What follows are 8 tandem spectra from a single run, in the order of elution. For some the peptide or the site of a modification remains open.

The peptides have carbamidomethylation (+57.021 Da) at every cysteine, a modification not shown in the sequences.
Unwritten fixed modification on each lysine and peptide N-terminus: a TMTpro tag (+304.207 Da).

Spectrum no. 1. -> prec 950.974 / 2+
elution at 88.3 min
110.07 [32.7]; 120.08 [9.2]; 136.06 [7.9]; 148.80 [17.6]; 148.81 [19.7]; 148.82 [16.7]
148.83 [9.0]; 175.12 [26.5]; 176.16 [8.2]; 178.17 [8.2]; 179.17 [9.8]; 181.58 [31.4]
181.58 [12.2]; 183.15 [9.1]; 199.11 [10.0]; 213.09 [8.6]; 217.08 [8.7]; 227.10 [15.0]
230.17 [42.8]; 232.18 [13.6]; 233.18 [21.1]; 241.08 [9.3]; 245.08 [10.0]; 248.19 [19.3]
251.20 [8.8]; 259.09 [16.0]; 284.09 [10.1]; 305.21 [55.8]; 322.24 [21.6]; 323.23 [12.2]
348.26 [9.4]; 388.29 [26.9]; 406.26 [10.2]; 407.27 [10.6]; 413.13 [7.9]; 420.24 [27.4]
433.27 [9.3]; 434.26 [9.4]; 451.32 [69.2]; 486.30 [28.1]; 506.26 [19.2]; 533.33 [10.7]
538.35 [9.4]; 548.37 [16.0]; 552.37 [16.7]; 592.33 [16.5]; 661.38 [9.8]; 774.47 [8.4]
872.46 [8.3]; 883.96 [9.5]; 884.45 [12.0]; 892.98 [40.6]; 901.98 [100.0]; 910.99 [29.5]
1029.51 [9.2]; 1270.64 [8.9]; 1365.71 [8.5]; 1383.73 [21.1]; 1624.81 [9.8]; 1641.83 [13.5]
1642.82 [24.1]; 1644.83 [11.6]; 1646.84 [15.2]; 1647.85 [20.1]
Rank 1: DLQLS[+79.9663]SGAEEPITR selected as M+1
Confidence: low, 50%
Close rivals: DLQLSS[+79.9663]GAEEPITR selected as M+1 [low, 40%]
Peaks accounted for (first sequence): y1 (175.12), intact tag (305.21), b1 (420.24), y4 (486.30), b2 (533.33), b3 (661.38), b4 (774.47)

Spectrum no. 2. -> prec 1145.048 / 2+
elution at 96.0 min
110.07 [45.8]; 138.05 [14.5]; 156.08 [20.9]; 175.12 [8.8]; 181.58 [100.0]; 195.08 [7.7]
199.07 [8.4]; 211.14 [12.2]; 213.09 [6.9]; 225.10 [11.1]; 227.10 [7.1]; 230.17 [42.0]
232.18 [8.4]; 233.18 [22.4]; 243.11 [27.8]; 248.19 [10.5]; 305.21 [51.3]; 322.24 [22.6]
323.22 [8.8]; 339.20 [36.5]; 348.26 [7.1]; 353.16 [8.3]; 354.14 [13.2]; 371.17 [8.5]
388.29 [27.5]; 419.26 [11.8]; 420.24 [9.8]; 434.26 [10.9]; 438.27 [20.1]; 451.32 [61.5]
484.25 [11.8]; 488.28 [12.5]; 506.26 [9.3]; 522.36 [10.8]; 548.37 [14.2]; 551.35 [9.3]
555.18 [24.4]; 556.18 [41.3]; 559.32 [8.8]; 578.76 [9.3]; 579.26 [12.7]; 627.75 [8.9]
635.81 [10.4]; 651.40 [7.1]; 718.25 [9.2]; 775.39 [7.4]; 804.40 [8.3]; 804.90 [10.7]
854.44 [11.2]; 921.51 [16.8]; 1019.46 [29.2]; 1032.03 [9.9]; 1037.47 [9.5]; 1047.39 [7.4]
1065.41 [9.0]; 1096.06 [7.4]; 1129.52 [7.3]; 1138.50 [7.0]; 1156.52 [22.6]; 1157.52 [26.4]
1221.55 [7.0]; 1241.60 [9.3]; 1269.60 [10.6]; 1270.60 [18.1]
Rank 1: NS[+79.9663]ASEEDHLPLQVLQSH selected as M+1
Confidence: fairly high, 90%
Close rivals: NSAS[+79.9663]EEDHLPLQVLQSH selected as M+1 [very low, 5%]
Monoisotopic mass: 2287.0806 Da
Peaks accounted for (first sequence): immonium H (110.07), y1 (156.08), y2-18 (225.10), y2 (243.11), intact tag (305.21), internal PLQ (339.20), y3-18 (353.16), y3-17 (354.14), y3 (371.17), b1 (419.26), internal PLQV (438.27), y4 (484.25), b2-98 (488.28), internal PLQVL (551.35), b3-98 (559.32), b8-98^2 (578.76), b8-98^2 iso1 (579.26), b8^2 (627.75), b5-98 (775.39), b12-98^2 (804.40), b12-98^2 iso1 (804.90), y8 (921.51), b7-98 (1019.46), b8-98 (1156.52), b8-98 iso1 (1157.52), b9-98 (1269.60), b9-98 iso1 (1270.60)

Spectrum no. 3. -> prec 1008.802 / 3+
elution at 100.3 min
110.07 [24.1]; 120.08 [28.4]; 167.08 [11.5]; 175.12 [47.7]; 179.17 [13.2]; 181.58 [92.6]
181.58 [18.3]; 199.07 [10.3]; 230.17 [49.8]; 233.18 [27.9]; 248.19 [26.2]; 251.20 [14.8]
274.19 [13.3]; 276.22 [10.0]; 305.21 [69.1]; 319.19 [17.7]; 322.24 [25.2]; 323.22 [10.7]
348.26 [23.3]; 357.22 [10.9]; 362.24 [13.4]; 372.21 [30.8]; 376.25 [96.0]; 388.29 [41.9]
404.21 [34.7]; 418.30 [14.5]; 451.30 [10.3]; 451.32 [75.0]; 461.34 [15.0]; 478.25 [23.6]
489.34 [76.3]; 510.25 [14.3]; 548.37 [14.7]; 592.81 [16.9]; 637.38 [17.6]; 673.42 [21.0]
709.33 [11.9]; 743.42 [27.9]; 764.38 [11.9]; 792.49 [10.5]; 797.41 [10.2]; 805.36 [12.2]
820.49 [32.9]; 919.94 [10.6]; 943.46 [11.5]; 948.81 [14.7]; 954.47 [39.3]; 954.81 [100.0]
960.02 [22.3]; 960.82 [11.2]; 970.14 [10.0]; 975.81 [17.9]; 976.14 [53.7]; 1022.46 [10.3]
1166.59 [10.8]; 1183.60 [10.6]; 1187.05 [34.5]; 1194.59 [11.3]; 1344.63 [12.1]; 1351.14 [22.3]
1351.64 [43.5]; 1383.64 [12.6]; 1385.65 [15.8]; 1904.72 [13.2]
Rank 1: ALPSFPTS[+79.9663]ECVSDVEPDTREM[+15.9949]VR selected as M+2
Confidence: low, 40%
Close rivals: ALPSFPTSECVS[+79.9663]DVEPDTREM[+15.9949]VR selected as M+2 [very low, 25%]; ALPSFPT[+79.9663]SECVSDVEPDTREM[+15.9949]VR selected as M+2 [very low, 20%]
Peaks accounted for (first sequence): immonium F (120.08), y1 (175.12), y2 (274.19), intact tag (305.21), a1 (348.26), y3-64 (357.22), y6-64^2 (372.21), b1 (376.25), y6^2 (404.21), a2 (461.34), y8-64^2 (478.25), b2 (489.34), y8^2 (510.25), b4 (673.42), y6-64 (743.42), a5 (792.49), b5 (820.49), y10-64 (1183.60), y11-18 (1344.63)

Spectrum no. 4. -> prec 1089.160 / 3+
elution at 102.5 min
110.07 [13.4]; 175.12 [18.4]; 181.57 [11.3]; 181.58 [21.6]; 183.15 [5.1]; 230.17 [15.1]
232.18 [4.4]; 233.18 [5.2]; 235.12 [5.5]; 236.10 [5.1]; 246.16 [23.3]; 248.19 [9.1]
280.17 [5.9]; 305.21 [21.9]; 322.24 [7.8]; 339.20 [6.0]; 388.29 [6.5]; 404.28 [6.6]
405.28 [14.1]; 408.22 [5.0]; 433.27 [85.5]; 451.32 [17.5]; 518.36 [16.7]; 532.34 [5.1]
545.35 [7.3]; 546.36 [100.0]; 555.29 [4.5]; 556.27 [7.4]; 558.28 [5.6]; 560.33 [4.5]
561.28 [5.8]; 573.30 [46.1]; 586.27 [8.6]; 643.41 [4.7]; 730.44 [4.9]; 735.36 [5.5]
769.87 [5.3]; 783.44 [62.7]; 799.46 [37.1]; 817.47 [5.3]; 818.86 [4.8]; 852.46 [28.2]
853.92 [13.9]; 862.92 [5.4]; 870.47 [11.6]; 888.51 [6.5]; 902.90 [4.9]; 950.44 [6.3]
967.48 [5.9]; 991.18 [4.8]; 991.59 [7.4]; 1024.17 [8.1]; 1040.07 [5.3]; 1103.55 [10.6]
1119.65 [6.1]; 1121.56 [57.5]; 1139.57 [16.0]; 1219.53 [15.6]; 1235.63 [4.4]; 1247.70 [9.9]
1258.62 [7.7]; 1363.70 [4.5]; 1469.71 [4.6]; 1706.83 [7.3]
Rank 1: QIPSS[+79.9663]PLQQPAS[+79.9663]PNHPGDS[+79.9663]PLPTEAR
Confidence: fairly high, 85%
Monoisotopic mass: 3264.4579 Da
Peaks accounted for: immonium H (110.07), y1 (175.12), internal HP (235.12), y2 (246.16), intact tag (305.21), internal PLQ (339.20), a1 (405.28), b1 (433.27), a2 (518.36), b2 (546.36), y5-18 (555.29), y5-17 (556.27), y11-98^2 (561.28), y5 (573.30), b3 (643.41), b4 (730.44), y14-98^2 (735.36), y7 (783.44), b5-98 (799.46), y15-98^2 (818.86), y8-98 (852.46), y17-98^2 (902.90), y8 (950.44), y9-98 (967.48), y11-98 (1121.56), y11 (1219.53), b8 (1235.63), y12-98 (1258.62), b9 (1363.70), y14-98 (1469.71)

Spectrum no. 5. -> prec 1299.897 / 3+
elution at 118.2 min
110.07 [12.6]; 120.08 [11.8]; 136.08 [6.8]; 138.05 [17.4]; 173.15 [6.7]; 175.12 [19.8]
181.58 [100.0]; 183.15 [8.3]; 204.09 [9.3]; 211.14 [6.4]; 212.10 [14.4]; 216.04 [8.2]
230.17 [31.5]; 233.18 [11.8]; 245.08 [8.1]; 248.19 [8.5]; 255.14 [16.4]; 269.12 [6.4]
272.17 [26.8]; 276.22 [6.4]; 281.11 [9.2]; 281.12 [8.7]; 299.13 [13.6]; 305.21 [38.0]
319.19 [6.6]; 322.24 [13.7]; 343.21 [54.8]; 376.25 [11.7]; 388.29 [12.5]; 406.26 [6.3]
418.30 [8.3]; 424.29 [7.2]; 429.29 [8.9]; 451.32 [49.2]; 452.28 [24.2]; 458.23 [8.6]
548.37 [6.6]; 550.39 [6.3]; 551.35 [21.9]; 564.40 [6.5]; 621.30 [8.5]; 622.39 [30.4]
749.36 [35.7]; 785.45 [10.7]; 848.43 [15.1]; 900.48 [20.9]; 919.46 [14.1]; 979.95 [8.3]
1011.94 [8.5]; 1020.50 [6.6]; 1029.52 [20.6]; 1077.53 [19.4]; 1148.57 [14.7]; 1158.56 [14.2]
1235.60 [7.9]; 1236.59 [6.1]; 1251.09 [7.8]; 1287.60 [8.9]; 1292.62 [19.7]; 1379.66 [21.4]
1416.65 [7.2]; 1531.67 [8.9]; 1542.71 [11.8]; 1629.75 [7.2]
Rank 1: FVAYDEEEEDY[+79.9663]GPAGPNSYSGSAGTAVGAYDAPR selected as M+1
Confidence: medium, 70%
Close rivals: FVAYDEEEEDYGPAGPNS[+79.9663]YSGSAGTAVGAYDAPR selected as M+1 [very low, 25%]
Peaks accounted for (first sequence): immonium F (120.08), immonium Y (136.08), y1 (175.12), internal PN (212.10), immonium Y(ph) (216.04), internal DE (245.08), y2-17 (255.14), internal GPN (269.12), y2 (272.17), internal PNS-18 (281.12), internal PNS (299.13), intact tag (305.21), y3 (343.21), a1 (424.29), b1 (452.28), y4 (458.23), b2 (551.35), y5 (621.30), b3 (622.39), y7 (749.36), b4 (785.45), y8 (848.43), b5 (900.48), y9 (919.46), y10 (1020.50), b6 (1029.52), y11 (1077.53), y12 (1148.57), b7 (1158.56), y13 (1235.60), b8 (1287.60), y14 (1292.62), y15 (1379.66), b9 (1416.65), b10 (1531.67), y16 (1542.71), y17 (1629.75)

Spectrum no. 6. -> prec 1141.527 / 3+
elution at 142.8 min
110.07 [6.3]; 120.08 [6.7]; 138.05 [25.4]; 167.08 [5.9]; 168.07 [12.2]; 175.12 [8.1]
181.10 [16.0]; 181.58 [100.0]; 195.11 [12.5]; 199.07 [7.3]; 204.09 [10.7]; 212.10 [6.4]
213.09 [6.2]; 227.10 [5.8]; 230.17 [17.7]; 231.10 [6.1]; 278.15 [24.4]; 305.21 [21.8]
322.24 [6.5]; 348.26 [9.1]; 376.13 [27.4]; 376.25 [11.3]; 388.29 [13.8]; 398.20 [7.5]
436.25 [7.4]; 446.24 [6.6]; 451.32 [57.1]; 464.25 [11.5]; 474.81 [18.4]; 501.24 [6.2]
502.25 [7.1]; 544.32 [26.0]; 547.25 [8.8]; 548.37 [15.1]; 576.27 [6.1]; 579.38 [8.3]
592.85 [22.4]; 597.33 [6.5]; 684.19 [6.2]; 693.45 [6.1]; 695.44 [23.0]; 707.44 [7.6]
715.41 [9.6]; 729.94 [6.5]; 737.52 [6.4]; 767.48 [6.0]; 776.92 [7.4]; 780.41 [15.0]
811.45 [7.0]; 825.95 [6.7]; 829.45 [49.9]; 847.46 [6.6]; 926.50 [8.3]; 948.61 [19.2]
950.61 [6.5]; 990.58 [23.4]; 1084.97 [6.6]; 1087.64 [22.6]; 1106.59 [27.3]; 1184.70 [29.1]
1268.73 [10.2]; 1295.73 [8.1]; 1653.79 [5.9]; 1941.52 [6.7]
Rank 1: NNLS[+79.9663]NPPT[+79.9663]PPS[+79.9663]SLPPT[+79.9663]PPPSVQQK
Confidence: very low, 30%
Close rivals: NNLS[+79.9663]NPPT[+79.9663]PPSS[+79.9663]LPPT[+79.9663]PPPSVQQK [very low, 25%]; NNLSNPPT[+79.9663]PPS[+79.9663]S[+79.9663]LPPT[+79.9663]PPPSVQQK [very low, 25%]; NNLS[+79.9663]NPPTPPS[+79.9663]S[+79.9663]LPPT[+79.9663]PPPSVQQK [very low, 5%]
Peaks accounted for (first sequence): intact tag (305.21), internal PPT[+79.9663] (376.13), y1 (451.32), y7^2 (544.32), y2 (579.38), y8^2 (592.85), y3 (707.44), b4-98 (715.41), y11^2 (780.41), b5-98 (829.45), b6-98 (926.50), y6 (990.58), y7 (1087.64), y8 (1184.70)

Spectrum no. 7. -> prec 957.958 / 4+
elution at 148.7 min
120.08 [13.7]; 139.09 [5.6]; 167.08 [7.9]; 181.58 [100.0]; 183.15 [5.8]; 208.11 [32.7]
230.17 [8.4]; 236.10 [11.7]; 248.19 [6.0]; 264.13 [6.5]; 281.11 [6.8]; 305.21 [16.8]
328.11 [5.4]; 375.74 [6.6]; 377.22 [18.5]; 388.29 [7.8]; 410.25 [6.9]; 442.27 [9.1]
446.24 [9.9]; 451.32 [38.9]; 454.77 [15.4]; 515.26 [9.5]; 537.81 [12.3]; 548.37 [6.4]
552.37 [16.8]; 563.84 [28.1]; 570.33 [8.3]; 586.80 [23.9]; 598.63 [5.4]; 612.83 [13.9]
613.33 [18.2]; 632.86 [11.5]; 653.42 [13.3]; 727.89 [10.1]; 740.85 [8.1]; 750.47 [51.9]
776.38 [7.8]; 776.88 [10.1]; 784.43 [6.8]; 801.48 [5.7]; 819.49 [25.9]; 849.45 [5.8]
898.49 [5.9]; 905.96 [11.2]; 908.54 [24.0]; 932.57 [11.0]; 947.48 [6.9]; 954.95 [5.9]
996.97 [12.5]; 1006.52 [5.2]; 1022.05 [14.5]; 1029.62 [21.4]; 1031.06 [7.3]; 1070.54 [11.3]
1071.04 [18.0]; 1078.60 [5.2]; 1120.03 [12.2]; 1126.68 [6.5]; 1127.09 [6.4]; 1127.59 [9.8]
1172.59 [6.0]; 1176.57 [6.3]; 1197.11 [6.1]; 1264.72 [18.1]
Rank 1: HQVRT[+79.9663]PS[+79.9663]PLALEDTVELSS[+79.9663]PPLS[+79.9663]PTTK
Confidence: fairly high, 85%
Close rivals: HQVRT[+79.9663]PS[+79.9663]PLALEDTVELS[+79.9663]SPPLS[+79.9663]PTTK [very low, 10%]
Monoisotopic mass: 3827.8087 Da
Peaks accounted for (first sequence): intact tag (305.21), y4^2 (375.74), y5-98^2 (410.25), b1 (442.27), y1 (451.32), b5-98^2 (454.77), y2 (552.37), y8-98^2 (563.84), b2 (570.33), b7-98^2 (586.80), b12^3 (598.63), y8^2 (612.83), y8^2 iso1 (613.33), y3 (653.42), b9^2 (740.85), y4 (750.47), b10^2 (776.38), b10^2 iso1 (776.88), y5-98 (819.49), b13-98^2 (905.96), b5-98 (908.54), y6-98 (932.57), b13^2 (954.95), b5 (1006.52), y7-98 (1029.62), b16-98^2 (1070.54), b16-98^2 iso1 (1071.04), y8-98 (1126.68), b17-98^2 (1127.09), b17-98^2 iso1 (1127.59), b7-98 (1172.59)

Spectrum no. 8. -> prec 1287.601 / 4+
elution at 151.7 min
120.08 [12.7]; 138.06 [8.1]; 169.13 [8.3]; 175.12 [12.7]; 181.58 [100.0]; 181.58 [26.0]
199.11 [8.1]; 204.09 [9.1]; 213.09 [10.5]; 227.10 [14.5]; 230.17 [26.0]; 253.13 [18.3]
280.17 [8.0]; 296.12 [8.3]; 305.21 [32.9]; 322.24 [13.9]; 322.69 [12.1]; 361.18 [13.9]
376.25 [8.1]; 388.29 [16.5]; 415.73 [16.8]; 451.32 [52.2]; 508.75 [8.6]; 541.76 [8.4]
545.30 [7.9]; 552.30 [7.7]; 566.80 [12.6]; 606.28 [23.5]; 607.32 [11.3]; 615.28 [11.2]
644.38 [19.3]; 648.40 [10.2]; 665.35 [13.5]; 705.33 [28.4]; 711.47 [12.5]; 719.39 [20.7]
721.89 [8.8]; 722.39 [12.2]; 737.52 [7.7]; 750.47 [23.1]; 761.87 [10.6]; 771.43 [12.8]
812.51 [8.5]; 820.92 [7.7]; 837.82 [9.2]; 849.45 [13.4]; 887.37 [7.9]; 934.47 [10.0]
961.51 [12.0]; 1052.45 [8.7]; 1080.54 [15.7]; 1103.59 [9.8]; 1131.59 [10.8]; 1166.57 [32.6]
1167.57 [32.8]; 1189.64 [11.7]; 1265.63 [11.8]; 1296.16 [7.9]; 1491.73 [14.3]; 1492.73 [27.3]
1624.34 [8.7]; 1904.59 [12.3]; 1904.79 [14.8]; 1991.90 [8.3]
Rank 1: RNS[+79.9663]WATEPTLVLDTEAKDEPDWEDS[+79.9663]PEVSTEELFVGER selected as M+2
Confidence: medium, 75%
Close rivals: RNS[+79.9663]WATEPTLVLDT[+79.9663]EAKDEPDWEDSPEVSTEELFVGER selected as M+2 [very low, 10%]
Peaks accounted for (first sequence): immonium F (120.08), y1 (175.12), intact tag (305.21), b3-98^2 (322.69), y3 (361.18), b4-98^2 (415.73), b6-18^2 (541.76), b7-18^2 (606.28), y5 (607.32), b7^2 (615.28), b3-98 (644.38), b9-98^2 (665.35), b9-18^2 (705.33), b10-98^2 (721.89), b10-98^2 iso1 (722.39), b10-18^2 (761.87), b11-98^2 (771.43), y7 (849.45), y15^2 (887.37), b13^2 (934.47), b7-98 (1131.59), y10 (1166.57), y10 iso1 (1167.57), y11 (1265.63), y13 (1491.73), y13 iso1 (1492.73)

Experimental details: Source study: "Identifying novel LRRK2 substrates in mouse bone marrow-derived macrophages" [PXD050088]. Organism: Mus musculus. The study asks how the Parkinson's disease-linked LRRK2 G2019S variant, and a kinase-dead D1994A mutant, change LRRK2 substrate phosphorylation in mouse bone marrow-derived macrophages after lysosomal damage. Wild-type and mutant macrophages, untreated or treated with LLOMe, were compared by TMTpro 16-plex proteomics and phosphoproteomics with four replicates per condition. Conditions of this sample: material: bone marrow-derived macrophages. Proteins were subjected to digestion with trypsin. Instrument used: Orbitrap Eclipse. Fragmentation used: HCD.